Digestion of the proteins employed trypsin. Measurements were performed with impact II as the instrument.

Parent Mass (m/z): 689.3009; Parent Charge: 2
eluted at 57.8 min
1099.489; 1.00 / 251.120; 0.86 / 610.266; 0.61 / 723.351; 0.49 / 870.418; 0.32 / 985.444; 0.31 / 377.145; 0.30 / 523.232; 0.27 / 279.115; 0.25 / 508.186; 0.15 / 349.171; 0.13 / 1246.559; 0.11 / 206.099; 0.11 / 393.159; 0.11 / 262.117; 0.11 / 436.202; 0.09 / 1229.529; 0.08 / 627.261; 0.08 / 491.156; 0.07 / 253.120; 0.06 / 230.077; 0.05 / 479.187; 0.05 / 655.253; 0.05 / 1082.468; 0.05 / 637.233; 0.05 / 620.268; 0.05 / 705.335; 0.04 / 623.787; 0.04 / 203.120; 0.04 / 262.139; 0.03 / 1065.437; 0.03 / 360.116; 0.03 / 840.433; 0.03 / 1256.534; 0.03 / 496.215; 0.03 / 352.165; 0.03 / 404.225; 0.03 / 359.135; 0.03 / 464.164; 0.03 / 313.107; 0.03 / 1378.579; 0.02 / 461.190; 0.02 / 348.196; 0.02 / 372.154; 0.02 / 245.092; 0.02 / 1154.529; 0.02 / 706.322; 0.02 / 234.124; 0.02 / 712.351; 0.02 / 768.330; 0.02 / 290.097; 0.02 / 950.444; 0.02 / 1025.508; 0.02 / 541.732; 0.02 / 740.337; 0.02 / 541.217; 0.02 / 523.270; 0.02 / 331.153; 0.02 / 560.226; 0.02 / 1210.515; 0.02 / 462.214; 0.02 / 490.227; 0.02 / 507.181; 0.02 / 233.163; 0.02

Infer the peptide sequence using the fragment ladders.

The uncharged mass of the precursor at m/z 689.3009 (2+) is 1376.587 Da.

y series read C-terminus first; origin at water plus a proton (19.018):
y2 262.139: +243.121 = a mass that would fit D + K, or R + S
y3 349.171: +87.032 = S
y4 436.202: +87.031 = S
y5 523.232: +87.030 = S
y6 610.266: +87.034 = S
y7 723.351: +113.085 = L/I
y8 870.418: +147.067 = F
y9 985.444: +115.026 = D
y10 1099.489: +114.045 = N
y11 1246.559: +147.070 = F
MH+ exceeds the last y ion by 131.04, corresponding to M

In the b series, reading runs from the N-terminus and begins at a proton (1.007):
b2 279.115: +278.108 = a mass that would fit D + Y, or F + M
b3 393.159: +114.044 = N
b4 508.186: +115.027 = D
b5 655.253: +147.067 = F
b6 768.330: +113.077 = L/I

Together the steps give MFNDFLSSSS<243.121>, with each open stretch written as its mass. Read L as L or I.

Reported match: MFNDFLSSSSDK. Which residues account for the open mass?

DK weighs 243.122, for the gap of 243.121.
Calculated mass 1376.592 Da; observed 1376.587 Da.

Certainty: confident, 99%
Peak assignments: 1099.489 -> y10; 251.120 -> a2; 610.266 -> y6; 723.351 -> y7; 870.418 -> y8; 985.444 -> y9; 377.145 -> internal-FND; 523.232 -> y5; 279.115 -> b2; 508.186 -> b4; 349.171 -> y3; 1246.559 -> y11; 393.159 -> b3; 262.117 -> internal-FN; 436.202 -> y4; 1229.529 -> y11-NH3; 627.261 -> a5; 491.156 -> b4-NH3; 230.077 -> internal-ND; 655.253 -> b5; 1082.468 -> y10-NH3; 705.335 -> y7-H2O; 623.787 -> y11(2+); 262.139 -> y2; 706.322 -> y7-NH3; 234.124 -> internal-FN-CO; 768.330 -> b6; 290.097 -> internal-SSD; 541.732 -> y10-NH3(2+); 740.337 -> a6; 490.227 -> internal-NDFL